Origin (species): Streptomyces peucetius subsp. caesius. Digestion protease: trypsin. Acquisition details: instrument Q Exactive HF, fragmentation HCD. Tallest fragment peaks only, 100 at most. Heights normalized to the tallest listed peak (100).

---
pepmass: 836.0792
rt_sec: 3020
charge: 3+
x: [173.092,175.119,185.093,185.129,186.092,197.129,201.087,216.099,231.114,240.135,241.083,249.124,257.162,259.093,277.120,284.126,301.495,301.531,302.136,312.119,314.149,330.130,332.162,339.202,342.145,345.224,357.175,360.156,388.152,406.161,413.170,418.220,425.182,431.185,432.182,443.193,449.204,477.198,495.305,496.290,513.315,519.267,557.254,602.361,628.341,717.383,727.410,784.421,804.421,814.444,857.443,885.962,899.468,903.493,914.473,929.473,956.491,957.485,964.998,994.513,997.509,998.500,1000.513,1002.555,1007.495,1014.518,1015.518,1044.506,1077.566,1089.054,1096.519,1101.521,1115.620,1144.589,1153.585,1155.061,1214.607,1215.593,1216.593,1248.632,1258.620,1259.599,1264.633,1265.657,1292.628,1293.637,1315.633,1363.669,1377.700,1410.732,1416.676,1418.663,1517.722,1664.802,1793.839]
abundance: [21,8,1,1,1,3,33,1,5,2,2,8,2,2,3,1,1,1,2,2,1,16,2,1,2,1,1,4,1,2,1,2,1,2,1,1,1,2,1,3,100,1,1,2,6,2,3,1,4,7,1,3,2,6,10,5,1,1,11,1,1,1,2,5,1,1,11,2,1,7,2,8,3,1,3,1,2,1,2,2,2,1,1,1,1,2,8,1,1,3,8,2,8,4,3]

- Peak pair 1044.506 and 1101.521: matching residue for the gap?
  The spacing of 57.015 matches glycine (G), whose residue mass is 57.021.

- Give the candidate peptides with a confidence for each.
  * AEEFTTGGFRPVIGDDSVDPAAVR, 0.99

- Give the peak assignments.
  - a2, 173.092
- y1, 175.119
- internal PV, 197.129
- b2, 201.087
- internal TGG, 216.099
- internal FT-H2O, 231.114
- internal PAA, 240.135
- internal EE-H2O, 241.083
- internal FT, 249.124
- y5++, 257.162
- internal EE, 259.093
- internal EF, 277.120
- internal DPA, 284.126
- a3, 302.136
- b3-H2O, 312.119
- b3, 330.130
- internal PAAV, 339.202
- y3, 345.224
- internal EEF-H2O, 388.152
- internal EEF, 406.161
- internal GGFR, 418.220
- a4, 449.204
- b4, 477.198
- y5-NH3, 496.290
- y5, 513.315
- y6, 628.341
- y7, 727.410
- y8, 814.444
- y16++, 857.443
- y17++, 885.962
- y18++, 914.473
- y9, 929.473
- y19-NH3++, 956.491
- y19++, 964.998
- y20++, 1015.518
- y10, 1044.506
- y21++, 1089.054
- b10, 1096.519
- y11, 1101.521
- y22++, 1153.585
- y12, 1214.607
- a12, 1264.633
- b12, 1292.628
- b12 M+1, 1293.637
- y14, 1410.732
Another precursor seems to contribute: ALENELVVSDLQVSR (2+, m/z 836.46): b2 185.129, b5 557.254, y5 602.361, y7 804.421, y8 903.493, y9 1002.555